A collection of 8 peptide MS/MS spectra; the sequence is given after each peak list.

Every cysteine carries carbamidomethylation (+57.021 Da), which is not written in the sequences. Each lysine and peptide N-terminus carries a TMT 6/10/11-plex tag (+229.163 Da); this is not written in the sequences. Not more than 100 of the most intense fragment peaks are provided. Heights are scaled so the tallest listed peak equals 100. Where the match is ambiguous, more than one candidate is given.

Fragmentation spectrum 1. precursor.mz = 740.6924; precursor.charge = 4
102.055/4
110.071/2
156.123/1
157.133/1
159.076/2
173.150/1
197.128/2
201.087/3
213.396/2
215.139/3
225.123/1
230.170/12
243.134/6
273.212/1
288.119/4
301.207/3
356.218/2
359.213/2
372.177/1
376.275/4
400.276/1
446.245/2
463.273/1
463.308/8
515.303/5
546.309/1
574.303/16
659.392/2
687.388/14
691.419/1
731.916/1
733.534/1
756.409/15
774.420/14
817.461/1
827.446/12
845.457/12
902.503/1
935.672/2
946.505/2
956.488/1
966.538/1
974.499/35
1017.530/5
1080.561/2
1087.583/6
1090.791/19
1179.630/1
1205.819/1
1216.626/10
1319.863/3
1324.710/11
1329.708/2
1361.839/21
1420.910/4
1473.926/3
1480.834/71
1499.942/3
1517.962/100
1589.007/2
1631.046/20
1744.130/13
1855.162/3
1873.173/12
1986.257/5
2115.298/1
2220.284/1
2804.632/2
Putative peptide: ESQISAEIELLPTNDKKK
Estimated confidence: high
Calculated mass: 2958.7413 Da
Error: -0.3 ppm
Intensity explained: 71%
Bond coverage: 17 of 17
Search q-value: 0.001
Observed mass: 2958.740 Da
Fragment ions: 102.055 is Imm-E | 159.076 is int. SA | 201.087 is int. AE | 215.139 is int. EI-CO | 225.123 is int. EI-H2O | 230.170 is whole tag | 243.134 is int. EI | 288.119 is int. SAE | 356.218 is int. IEL | 359.213 is b_1 | 372.177 is int. EIE | 376.275 is y_1 | 446.245 is b_2 | 546.309 is a_3 | 574.303 is b_3 | 659.392 is a_4 | 687.388 is b_4 | 733.534 is y_2 | 756.409 is b_5-H2O | 774.420 is b_5 | 817.461 is a_6 | 827.446 is b_6-H2O | 845.457 is b_6 | 946.505 is a_7 | 956.488 is b_7-H2O | 974.499 is b_7 | 1087.583 is b_8 | 1090.791 is y_3 | 1205.819 is y_4 | 1216.626 is b_9 | 1319.863 is y_5 | 1329.708 is b_10 | 1420.910 is y_6 | 1499.942 is y_7-H2O | 1517.962 is y_7 | 1631.046 is y_8 | 1744.130 is y_9 | 1855.162 is y_10-H2O | 1873.173 is y_10 | 1986.257 is y_11 | 2115.298 is y_12

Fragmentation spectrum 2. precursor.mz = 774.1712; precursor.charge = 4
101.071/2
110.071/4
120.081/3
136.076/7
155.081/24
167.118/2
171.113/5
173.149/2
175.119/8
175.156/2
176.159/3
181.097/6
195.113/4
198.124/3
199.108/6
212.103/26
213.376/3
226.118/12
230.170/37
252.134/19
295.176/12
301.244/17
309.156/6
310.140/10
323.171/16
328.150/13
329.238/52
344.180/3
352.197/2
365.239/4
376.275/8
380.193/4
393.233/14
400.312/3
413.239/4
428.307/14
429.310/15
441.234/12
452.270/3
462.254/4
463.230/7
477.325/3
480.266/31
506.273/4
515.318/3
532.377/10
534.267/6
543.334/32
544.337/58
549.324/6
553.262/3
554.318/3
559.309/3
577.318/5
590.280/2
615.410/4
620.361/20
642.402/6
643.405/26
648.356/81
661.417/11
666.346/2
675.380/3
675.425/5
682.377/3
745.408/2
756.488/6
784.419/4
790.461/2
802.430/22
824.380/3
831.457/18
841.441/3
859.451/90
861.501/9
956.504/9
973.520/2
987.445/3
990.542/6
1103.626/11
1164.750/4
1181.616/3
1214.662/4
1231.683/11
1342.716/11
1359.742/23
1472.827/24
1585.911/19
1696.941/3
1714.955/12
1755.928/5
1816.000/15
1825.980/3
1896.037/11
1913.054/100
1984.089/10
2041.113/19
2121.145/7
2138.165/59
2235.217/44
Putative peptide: YSPAPGGPPGAPTELLQQLEAEEKR
Estimated confidence: high
Calculated mass: 3092.6548 Da
Error: +0.3 ppm
Intensity explained: 77%
Bond coverage: 24 of 24
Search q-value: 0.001
Observed mass: 3092.656 Da
Fragment ions: 101.071 is Imm-Q | 136.076 is Imm-Y | 155.081 is int. PG | 167.118 is int. PP-CO | 171.113 is int. PT-CO | 175.119 is y_1 | 181.097 is int. PT-H2O | 195.113 is int. PP | 199.108 is int. PT | 212.103 is int. PGG | 226.118 is int. APG | 230.170 is whole tag | 252.134 is int. GPP | 309.156 is int. PGGP | 310.140 is int. PTE-H2O | 323.171 is int. PAPG | 328.150 is int. PTE | 344.180 is int. TEL | 365.239 is a_1 | 380.193 is int. PAPGG | 393.233 is b_1 | 441.234 is int. PTEL | 452.270 is a_2 | 462.254 is b_2-H2O | 463.230 is int. PGGPPG | 480.266 is b_2 | 532.377 is y_2 | 549.324 is a_3 | 553.262 is int. PGAPTE | 554.318 is int. PTELL | 559.309 is b_3-H2O | 577.318 is b_3 | 620.361 is a_4 | 643.405 is y_3-H2O | 648.356 is b_4 | 661.417 is y_3 | 682.377 is int. PTELLQ | 745.408 is b_5 | 784.419 is b_6-H2O | 790.461 is y_4 | 802.430 is b_6 | 831.457 is a_7 | 841.441 is b_7-H2O | 859.451 is b_7 | 861.501 is y_5 | 956.504 is b_8 | 973.520 is y_6-NH3 | 990.542 is y_6 | 1103.626 is y_7 | 1181.616 is b_11 | 1214.662 is y_8-NH3 | 1231.683 is y_8 | 1342.716 is y_9-NH3 | 1359.742 is y_9 | 1472.827 is y_10 | 1585.911 is y_11 | 1696.941 is y_12-H2O | 1714.955 is y_12 | 1816.000 is y_13 | 1896.037 is y_14-NH3 | 1913.054 is y_14 | 1984.089 is y_15 | 2041.113 is y_16 | 2121.145 is y_17-NH3 | 2138.165 is y_17 | 2235.217 is y_18

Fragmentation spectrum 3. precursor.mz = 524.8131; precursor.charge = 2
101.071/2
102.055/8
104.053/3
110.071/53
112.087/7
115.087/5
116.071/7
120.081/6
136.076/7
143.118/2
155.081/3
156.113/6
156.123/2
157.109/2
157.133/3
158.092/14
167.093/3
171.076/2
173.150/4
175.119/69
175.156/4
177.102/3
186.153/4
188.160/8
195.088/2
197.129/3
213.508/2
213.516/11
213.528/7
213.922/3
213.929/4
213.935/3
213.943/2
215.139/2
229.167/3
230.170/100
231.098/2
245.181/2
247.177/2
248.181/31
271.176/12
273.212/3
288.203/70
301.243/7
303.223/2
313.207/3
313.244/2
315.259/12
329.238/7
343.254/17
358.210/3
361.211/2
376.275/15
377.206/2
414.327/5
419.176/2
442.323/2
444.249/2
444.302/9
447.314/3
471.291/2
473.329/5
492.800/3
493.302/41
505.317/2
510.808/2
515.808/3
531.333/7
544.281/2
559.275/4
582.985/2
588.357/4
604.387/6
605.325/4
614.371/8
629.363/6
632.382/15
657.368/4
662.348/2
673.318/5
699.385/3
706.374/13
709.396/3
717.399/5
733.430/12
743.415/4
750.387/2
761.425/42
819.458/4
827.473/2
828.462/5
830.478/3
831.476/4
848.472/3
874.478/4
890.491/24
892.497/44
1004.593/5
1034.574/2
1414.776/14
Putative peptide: ITSTEIR
Estimated confidence: fairly high
Calculated mass: 1047.6127 Da
Error: -1.0 ppm
Intensity explained: 48%
Bond coverage: 6 of 6
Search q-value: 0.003
Observed mass: 1047.612 Da
Fragment ions: 102.055 is Imm-E | 112.087 is Imm-R-NH3 | 157.109 is y_1-H2O | 158.092 is y_1-NH3 | 175.119 is y_1 | 230.170 is whole tag | 271.176 is y_2-NH3 | 288.203 is y_2 | 315.259 is a_1 | 343.254 is b_1 | 419.176 is int. TSTE | 444.302 is b_2 | 515.808 is precursor-H2O^2 | 531.333 is b_3 | 604.387 is a_4 | 605.325 is y_5 | 614.371 is b_4-H2O | 632.382 is b_4 | 706.374 is y_6 | 733.430 is a_5 | 743.415 is b_5-H2O | 761.425 is b_5

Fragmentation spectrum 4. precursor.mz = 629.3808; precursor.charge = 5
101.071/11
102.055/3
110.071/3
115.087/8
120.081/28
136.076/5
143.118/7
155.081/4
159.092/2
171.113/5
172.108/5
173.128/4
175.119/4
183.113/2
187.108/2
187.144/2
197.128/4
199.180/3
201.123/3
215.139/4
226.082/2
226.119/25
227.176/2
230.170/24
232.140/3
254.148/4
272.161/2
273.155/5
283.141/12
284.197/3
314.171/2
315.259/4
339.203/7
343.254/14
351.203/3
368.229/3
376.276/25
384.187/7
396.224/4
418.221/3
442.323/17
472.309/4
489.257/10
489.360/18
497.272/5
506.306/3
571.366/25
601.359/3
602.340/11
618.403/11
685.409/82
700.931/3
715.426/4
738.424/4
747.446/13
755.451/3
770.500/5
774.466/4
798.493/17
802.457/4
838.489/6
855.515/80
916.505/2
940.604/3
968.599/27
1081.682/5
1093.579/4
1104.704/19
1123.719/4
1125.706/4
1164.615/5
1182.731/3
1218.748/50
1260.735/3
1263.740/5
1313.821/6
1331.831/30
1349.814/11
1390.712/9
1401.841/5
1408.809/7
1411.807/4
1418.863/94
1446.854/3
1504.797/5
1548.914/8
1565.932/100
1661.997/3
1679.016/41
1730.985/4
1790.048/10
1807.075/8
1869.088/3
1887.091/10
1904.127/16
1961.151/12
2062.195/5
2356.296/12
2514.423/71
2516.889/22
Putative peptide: IVENLGILTGPQLFSLNKEELK
Estimated confidence: high
Calculated mass: 3141.8622 Da
Error: +1.7 ppm
Intensity explained: 78%
Bond coverage: 21 of 21
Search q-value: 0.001
Observed mass: 3141.868 Da
Fragment ions: 101.071 is Imm-Q | 102.055 is Imm-E | 120.081 is Imm-F | 143.118 is int. LG-CO | 155.081 is int. GP | 171.113 is int. LG | 173.128 is int. SL-CO | 183.113 is int. SL-H2O | 187.144 is int. LT-CO | 197.128 is int. LT-H2O | 199.180 is int. IL-CO | 201.123 is int. SL | 215.139 is int. LT | 226.119 is int. PQ | 227.176 is int. IL | 230.170 is whole tag | 272.161 is int. LTG | 283.141 is int. GPQ | 284.197 is int. LGI | 315.259 is a_1 | 339.203 is int. PQL | 343.254 is b_1 | 376.276 is y_1 | 384.187 is int. TGPQ | 396.224 is int. GPQL | 442.323 is b_2 | 472.309 is int. NK | 489.360 is y_2 | 571.366 is b_3 | 601.359 is y_6-NH3^2 | 618.403 is y_3 | 685.409 is b_4 | 700.931 is y_8-H2O^2 | 747.446 is y_4 | 770.500 is a_5 | 774.466 is y_9-H2O^2 | 798.493 is b_5 | 838.489 is b_6-NH3 | 855.515 is b_6 | 940.604 is a_7 | 968.599 is b_7 | 1081.682 is b_8 | 1104.704 is y_5 | 1182.731 is b_9 | 1218.748 is y_6 | 1313.821 is y_7-H2O | 1331.831 is y_7 | 1401.841 is y_8-NH3 | 1418.863 is y_8 | 1446.854 is b_12-H2O | 1548.914 is y_9-NH3 | 1565.932 is y_9 | 1661.997 is y_10-NH3 | 1679.016 is y_10 | 1790.048 is y_11-NH3 | 1807.075 is y_11 | 1887.091 is y_12-NH3 | 1904.127 is y_12 | 1961.151 is y_13 | 2062.195 is y_14

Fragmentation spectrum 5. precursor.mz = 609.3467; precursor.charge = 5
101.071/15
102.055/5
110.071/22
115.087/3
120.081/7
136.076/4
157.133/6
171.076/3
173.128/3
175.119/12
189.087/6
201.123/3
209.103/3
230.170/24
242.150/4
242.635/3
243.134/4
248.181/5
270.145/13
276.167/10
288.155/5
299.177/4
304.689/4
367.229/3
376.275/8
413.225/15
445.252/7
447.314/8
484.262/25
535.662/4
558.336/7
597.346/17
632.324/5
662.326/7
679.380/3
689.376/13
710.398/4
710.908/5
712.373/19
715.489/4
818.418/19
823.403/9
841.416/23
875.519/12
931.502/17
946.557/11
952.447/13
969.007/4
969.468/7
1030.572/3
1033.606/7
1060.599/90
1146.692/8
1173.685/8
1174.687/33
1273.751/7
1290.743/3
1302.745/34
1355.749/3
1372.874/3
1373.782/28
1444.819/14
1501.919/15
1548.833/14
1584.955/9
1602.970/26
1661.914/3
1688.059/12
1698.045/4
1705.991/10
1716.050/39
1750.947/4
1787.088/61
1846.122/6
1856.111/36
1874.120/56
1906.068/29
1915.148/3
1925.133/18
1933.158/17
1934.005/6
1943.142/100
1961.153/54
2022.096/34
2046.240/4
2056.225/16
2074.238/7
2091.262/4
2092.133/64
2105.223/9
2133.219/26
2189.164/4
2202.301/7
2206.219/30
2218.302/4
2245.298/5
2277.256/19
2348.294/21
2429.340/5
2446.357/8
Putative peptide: LDKEKAETLASSLQEDLAHTR
Estimated confidence: high
Calculated mass: 3041.6966 Da
Error: +0.2 ppm
Intensity explained: 50%
Bond coverage: 15 of 20
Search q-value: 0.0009
Observed mass: 3041.697 Da
Fragment ions: 101.071 is Imm-Q | 102.055 is Imm-E | 110.071 is Imm-H | 173.128 is int. SL-CO | 175.119 is y_1 | 201.123 is int. SL | 209.103 is int. AH | 230.170 is whole tag | 242.150 is int. LQ | 242.635 is y_4^2 | 270.145 is int. SSL-H2O | 276.167 is y_2 | 288.155 is int. SSL | 299.177 is y_5^2 | 413.225 is y_3 | 484.262 is y_4 | 597.346 is y_5 | 712.373 is y_6 | 823.403 is y_7-H2O | 841.416 is y_7 | 952.447 is y_8-NH3 | 969.468 is y_8 | 1372.874 is b_6 | 1501.919 is b_7 | 1584.955 is b_8-H2O | 1602.970 is b_8 | 1688.059 is a_9 | 1698.045 is b_9-H2O | 1716.050 is b_9 | 1787.088 is b_10 | 1846.122 is a_11 | 1856.111 is b_11-H2O | 1874.120 is b_11 | 1933.158 is a_12 | 1943.142 is b_12-H2O | 1961.153 is b_12 | 2046.240 is a_13 | 2056.225 is b_13-H2O | 2074.238 is b_13 | 2202.301 is b_14 | 2429.340 is b_16-NH3 | 2446.357 is b_16

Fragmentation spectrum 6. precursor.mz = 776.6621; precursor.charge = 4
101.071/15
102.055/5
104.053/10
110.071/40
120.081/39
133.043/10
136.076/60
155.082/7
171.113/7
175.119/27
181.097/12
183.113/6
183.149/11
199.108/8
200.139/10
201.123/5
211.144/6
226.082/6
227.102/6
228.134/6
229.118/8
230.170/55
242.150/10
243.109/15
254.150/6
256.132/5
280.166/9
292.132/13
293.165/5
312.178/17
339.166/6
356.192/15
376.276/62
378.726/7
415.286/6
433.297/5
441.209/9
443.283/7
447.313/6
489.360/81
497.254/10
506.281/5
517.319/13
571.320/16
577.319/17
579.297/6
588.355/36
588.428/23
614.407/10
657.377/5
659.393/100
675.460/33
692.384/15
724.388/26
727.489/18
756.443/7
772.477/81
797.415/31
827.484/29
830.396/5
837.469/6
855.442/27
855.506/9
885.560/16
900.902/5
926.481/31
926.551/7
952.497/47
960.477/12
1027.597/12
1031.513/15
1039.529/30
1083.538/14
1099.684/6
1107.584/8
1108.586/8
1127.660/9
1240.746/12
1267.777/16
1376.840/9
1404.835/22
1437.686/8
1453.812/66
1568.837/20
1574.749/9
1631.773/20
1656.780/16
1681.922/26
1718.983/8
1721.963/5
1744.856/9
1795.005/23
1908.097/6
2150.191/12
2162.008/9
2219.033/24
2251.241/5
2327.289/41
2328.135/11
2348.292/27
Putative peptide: EFAFIDMPDAAHGISSQDGPLSVLK
Estimated confidence: high
Calculated mass: 3102.6102 Da
Error: +2.9 ppm
Intensity explained: 31%
Bond coverage: 16 of 24
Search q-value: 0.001
Observed mass: 3102.619 Da
Fragment ions: 101.071 is Imm-Q | 102.055 is Imm-E | 104.053 is Imm-M | 110.071 is Imm-H | 120.081 is Imm-F | 230.170 is whole tag | 376.276 is y_1 | 489.360 is y_2 | 506.281 is b_2 | 577.319 is b_3 | 588.428 is y_3 | 675.460 is y_4 | 724.388 is b_4 | 837.469 is b_5 | 952.497 is b_6 | 1083.538 is b_7 | 1437.686 is b_11 | 1574.749 is b_12 | 1631.773 is b_13 | 1744.856 is b_14 | 2162.008 is b_18 | 2219.033 is b_19

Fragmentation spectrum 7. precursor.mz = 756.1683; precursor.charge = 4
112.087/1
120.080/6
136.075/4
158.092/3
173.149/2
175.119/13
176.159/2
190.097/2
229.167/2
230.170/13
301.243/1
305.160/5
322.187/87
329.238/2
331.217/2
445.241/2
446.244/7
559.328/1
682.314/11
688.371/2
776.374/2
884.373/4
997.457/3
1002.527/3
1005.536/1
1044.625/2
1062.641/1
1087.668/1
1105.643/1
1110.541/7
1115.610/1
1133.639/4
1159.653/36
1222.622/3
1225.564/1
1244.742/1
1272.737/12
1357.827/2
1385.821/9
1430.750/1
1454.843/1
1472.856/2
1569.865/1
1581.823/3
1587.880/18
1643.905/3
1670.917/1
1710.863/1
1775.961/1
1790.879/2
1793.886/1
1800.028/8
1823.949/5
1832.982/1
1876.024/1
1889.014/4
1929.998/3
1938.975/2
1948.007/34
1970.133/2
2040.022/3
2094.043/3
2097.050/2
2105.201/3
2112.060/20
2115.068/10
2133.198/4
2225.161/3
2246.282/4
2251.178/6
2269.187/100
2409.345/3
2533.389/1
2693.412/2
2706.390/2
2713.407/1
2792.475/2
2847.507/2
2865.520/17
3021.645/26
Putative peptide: VCASEKPPKDLGYIYFYQR
Estimated confidence: fairly high
Calculated mass: 3020.6402 Da
Error: +1.3 ppm
Intensity explained: 19%
Bond coverage: 10 of 18
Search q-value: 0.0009
Observed mass: 3020.644 Da
Fragment ions: 112.087 is Imm-R-NH3 | 120.080 is Imm-F | 136.075 is Imm-Y | 158.092 is y_1-NH3 | 175.119 is y_1 | 230.170 is whole tag | 301.243 is a_1 | 329.238 is b_1 | 776.374 is b_5 | 1105.643 is a_6 | 1133.639 is b_6 | 1222.622 is y_9 | 1800.028 is b_10 | 1889.014 is y_13 | 1970.133 is b_12 | 2105.201 is a_13 | 2133.198 is b_13 | 2246.282 is b_14 | 2409.345 is b_15 | 2533.389 is y_17 | 2693.412 is y_18 | 3021.645 is precursor

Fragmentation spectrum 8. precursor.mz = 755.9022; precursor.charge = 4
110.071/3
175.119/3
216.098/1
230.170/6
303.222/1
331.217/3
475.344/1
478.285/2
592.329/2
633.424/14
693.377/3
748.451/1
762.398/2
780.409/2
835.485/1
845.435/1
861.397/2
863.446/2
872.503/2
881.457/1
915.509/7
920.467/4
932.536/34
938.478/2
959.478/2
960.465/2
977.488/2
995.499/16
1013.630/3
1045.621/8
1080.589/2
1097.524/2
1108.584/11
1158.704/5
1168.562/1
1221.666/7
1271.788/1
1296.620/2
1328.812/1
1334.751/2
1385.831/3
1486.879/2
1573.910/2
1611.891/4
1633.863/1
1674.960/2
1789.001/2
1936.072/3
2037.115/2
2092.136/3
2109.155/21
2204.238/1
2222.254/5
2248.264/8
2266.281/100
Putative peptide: MEGGGAEVHAQLPSLEGDLRGPDVK
Estimated confidence: fairly high
Calculated mass: 3019.5803 Da
Error: -0.2 ppm
Intensity explained: 8%
Bond coverage: 8 of 24
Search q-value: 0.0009
Observed mass: 3019.580 Da
Fragment ions: 110.071 is Imm-H | 230.170 is whole tag | 475.344 is y_2 | 861.397 is b_7 | 960.465 is b_8 | 1013.630 is y_7 | 1097.524 is b_9 | 1168.562 is b_10 | 1296.620 is b_11 | 1611.891 is y_13

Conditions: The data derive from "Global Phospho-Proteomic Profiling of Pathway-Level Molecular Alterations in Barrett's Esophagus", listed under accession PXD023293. The sample is from Homo sapiens. Proteins were cut into peptides with trypsin. Tandem mass spectra were obtained on Q Exactive HF-X. Fragment peaks have been charge-reduced to 1+ wherever their charge could be determined.